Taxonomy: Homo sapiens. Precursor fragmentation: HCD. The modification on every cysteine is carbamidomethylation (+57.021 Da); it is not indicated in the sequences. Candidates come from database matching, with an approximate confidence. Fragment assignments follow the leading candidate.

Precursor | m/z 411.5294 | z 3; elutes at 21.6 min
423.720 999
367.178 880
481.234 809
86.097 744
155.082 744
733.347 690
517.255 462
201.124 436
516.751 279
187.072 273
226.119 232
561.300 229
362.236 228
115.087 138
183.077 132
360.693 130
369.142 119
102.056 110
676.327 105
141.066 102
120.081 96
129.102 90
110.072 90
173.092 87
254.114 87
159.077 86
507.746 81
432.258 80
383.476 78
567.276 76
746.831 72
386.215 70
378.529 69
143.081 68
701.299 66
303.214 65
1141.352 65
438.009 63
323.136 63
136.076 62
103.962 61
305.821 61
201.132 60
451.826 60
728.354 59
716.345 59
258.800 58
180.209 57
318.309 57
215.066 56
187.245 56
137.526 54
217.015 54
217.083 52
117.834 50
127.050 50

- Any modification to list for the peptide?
  The answer is yes: deamidation on N7.

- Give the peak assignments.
  - y2, 303.21
- y3, 432.26
- y4, 561.30
- y5, 676.33
- y6, 733.35
- y6 2+, 367.18
- y7 2+, 423.72
- y8 2+, 481.23
- y9 2+, 516.75
- y1-H2O, 129.10
- y9-H2O 2+, 507.75
- b2-H2O, 183.08
- b3-H2O, 254.11
- b4-H2O, 369.14
- a1, 102.06
- a2, 173.09
- int(AA-CO), 115.09
- int(AA), 143.08
- int(AD-CO), 159.08
- int(AD), 187.07
- Imm-L/I, 86.10

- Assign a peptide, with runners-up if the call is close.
  EAADLGN[+0.9840]EERK (99%)

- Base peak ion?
  m/z 423.720 is labelled y7 2+, which refers to the last 7 residues (LGNEERK), charge 2+.

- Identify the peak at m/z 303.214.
  The ion y2 gives the peak at m/z 303.214; it corresponds to the last 2 residues (RK), charge 1+.